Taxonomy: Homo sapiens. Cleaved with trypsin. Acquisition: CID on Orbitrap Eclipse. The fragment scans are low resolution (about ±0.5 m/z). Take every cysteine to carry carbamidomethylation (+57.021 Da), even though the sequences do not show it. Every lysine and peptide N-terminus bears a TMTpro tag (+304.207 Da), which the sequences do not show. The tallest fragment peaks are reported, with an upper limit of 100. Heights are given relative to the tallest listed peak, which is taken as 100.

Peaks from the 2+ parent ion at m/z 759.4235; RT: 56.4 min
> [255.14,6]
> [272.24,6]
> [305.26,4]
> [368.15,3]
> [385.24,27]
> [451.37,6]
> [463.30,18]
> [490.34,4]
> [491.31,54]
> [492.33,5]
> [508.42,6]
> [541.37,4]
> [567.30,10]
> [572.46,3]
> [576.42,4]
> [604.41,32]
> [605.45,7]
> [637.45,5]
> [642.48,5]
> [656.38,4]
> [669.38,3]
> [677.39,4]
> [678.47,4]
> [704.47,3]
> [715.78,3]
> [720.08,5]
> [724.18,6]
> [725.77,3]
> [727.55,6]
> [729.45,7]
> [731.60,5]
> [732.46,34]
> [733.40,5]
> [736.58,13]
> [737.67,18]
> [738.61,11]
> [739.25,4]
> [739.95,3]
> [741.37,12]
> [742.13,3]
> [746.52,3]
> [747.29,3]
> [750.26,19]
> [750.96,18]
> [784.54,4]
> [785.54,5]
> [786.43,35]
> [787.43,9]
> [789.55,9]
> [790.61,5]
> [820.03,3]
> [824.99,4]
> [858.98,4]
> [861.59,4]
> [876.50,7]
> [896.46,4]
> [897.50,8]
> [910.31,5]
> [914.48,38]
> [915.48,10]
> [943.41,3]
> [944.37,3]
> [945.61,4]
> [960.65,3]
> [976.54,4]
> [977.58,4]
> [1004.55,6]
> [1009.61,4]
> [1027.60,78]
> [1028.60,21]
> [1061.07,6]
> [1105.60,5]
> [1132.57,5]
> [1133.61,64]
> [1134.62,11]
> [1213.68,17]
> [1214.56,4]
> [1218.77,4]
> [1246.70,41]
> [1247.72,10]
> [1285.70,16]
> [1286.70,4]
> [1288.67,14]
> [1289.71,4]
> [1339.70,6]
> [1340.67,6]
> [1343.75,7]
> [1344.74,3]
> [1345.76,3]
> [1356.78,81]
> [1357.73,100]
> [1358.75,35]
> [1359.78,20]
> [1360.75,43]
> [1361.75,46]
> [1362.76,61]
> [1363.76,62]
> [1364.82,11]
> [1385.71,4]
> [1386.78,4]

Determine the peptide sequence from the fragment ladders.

Precursor m/z 759.4235, charge 2+, neutral mass 1516.832 Da.

Starting from water plus a proton (19.018), the y series reads from the C-terminus:
y2 272.24: +253.22 = a mass that would fit P + R
y3 385.24: +113.00 = L/I
y5 642.48: +257.24 = a mass that would fit A + W, or C(+57.02) + P, or E + Q, or R + T
y6 729.45: +86.97 = S
y7 786.43: +56.98 = G
y8 914.48: +128.05 = Q
y9 1027.60: +113.12 = L/I
Last y ion to MH+: 490.24 = W with the terminal +304.21

b series, reading in from the N-terminus, initial value a proton (1.007):
b1 491.31: +490.30 = W with the terminal +304.21
b2 604.41: +113.10 = L/I
b3 732.46: +128.05 = Q
b4 789.55: +57.09 = G
b5 876.50: +86.95 = S
b6 1004.55: +128.05 = Q
b7 1133.61: +129.06 = E
b8 1246.70: +113.09 = L/I
b9 1343.75: +97.05 = P
Final b -> MH+ less water: 156.08 = R

The peptide in the match is WLQGSQELPR, at 1516.832 Da by calculation. Telling L from I takes more than these masses.

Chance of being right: 0.99
Peak assignments:
m/z 255.14: y2-NH3
m/z 272.24: y2
m/z 385.24: y3
m/z 463.30: a1
m/z 491.31: b1
m/z 492.33: b1 iso1
m/z 576.42: a2
m/z 604.41: b2
m/z 605.45: b2 iso1
m/z 642.48: y5
m/z 704.47: a3
m/z 729.45: y6
m/z 732.46: b3
m/z 733.40: b3 iso1
m/z 750.26: p-H2O^2
m/z 786.43: y7
m/z 787.43: y7 iso1
m/z 789.55: b4
m/z 790.61: b4 iso1
m/z 876.50: b5
m/z 896.46: y8-H2O
m/z 897.50: y8-NH3
m/z 914.48: y8
m/z 915.48: y8 iso1
m/z 976.54: a6
m/z 1004.55: b6
m/z 1009.61: y9-H2O
m/z 1027.60: y9
m/z 1028.60: y9 iso1
m/z 1105.60: a7
m/z 1133.61: b7
m/z 1134.62: b7 iso1
m/z 1246.70: b8
m/z 1247.72: b8 iso1
m/z 1343.75: b9
m/z 1344.74: b9 iso1